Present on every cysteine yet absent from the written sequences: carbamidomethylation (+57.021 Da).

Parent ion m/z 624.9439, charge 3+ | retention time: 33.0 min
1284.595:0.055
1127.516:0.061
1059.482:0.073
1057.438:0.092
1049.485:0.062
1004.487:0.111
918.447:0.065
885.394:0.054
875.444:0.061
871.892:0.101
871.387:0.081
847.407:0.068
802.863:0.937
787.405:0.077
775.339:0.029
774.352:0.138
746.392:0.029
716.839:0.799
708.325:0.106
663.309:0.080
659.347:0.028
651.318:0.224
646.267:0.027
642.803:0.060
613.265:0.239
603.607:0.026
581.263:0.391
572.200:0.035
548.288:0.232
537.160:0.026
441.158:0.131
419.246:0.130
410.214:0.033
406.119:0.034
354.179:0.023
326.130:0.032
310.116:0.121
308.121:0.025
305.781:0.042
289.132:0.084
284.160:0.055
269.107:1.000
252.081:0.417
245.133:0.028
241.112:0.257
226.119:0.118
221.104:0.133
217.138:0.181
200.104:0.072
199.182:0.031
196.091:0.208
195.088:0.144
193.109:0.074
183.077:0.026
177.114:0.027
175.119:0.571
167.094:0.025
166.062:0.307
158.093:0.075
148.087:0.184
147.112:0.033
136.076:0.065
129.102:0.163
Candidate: MHGDMPQQERDEIMR
P(correct): 99%
Modified residues: none
Chemical formula: C74H121N25O26S3
Monoisotopic mass: 1871.8077 Da
Error: +1.2 ppm
Share of listed intensity explained: 69%
Organism: Toxoplasma gondii
Measured neutral mass: 1871.810 Da
Fragment ions: 175.119 is y1; 419.246 is y3; 548.288 is y4; 663.309 is y5; 410.214 is y6^2; 651.318 is y10^2; 716.839 is y11^2; 774.352 is y12^2; 802.863 is y13^2; 871.387 is y14^2; 581.263 is y14^3; 269.107 is b2; 326.130 is b3; 441.158 is b4; 572.200 is b5; 158.093 is y1-NH3; 289.132 is y2-NH3; 1059.482 is y8-NH3; 1284.595 is y10-NH3; 642.803 is y10-NH3^2; 708.325 is y11-NH3^2; 308.121 is b3-H2O; 775.339 is b13-H2O^2; 241.112 is a2; 167.094 is HG-CO internal; 195.088 is HG internal; 217.138 is IM-CO internal; 226.119 is PQ internal; 245.133 is IM internal; 310.116 is HGD internal; 354.179 is PQQ internal; 871.892 is y14^2 M+1
Another precursor seems to contribute: AQMMQLNQER/2 at m/z 624.80, with 200.104 is b2; 659.347 is y5; 787.405 is y6; 918.447 is y7; 1049.485 is y8

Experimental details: Species sampled: Toxoplasma gondii RH. Sample conditions: strain: RH; material: tachyzoites (purified from human foreskin fibroblasts); treatment: biotin 160 µM; time: 18 h; medium: D10 medium on human foreskin fibroblasts; extract: streptavidin pull-down of biotinylated proteins, on-bead trypsin digest. The proteins had been digested by trypsin. Instrument | Q Exactive.